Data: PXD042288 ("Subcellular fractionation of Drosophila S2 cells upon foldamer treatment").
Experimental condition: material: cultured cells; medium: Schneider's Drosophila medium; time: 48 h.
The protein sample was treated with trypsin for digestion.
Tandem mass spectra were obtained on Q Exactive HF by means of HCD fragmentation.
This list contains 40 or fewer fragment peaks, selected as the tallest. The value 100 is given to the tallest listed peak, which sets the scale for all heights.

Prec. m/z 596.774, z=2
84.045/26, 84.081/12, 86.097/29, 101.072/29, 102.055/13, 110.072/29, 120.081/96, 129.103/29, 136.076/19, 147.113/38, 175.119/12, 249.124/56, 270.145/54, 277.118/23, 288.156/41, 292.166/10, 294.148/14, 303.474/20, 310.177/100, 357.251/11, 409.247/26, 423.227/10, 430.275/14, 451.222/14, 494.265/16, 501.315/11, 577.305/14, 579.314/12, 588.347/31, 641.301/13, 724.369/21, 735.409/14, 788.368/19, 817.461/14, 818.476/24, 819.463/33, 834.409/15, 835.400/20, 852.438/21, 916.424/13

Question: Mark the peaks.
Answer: 147.113 (y1 +K) | 294.148 (y2 +M(ox)) | 494.265 (y4 +SL) | 641.301 (y5 +M(ox)) | 788.368 (y6 +F) | 916.424 (y7 +Q) | 277.118 (b2 +FE) | 129.103 (y1-H2O) | 577.305 (y5-CH4SO) | 724.369 (y6-CH4SO) | 835.400 (b7-CH4SO) | 249.124 (a2) | 84.045 (immonium E-H2O) | 84.081 (immonium K-NH3) | 86.097 (immonium L/I) | 101.072 (immonium Q) | 102.055 (immonium E) | 120.081 (immonium F)

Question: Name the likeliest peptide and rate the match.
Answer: FEQFM(ox)SLM(ox)K, probability 0.99

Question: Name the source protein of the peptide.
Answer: RH31687p (CG11882, Q8IGF4), residues 191 to 199 (other genes whose proteins hold it: 1).

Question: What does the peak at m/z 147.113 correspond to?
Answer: Ion: y1. m/z: 147.113. Corresponds to the last residue (K), charge 1+.

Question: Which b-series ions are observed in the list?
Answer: b2.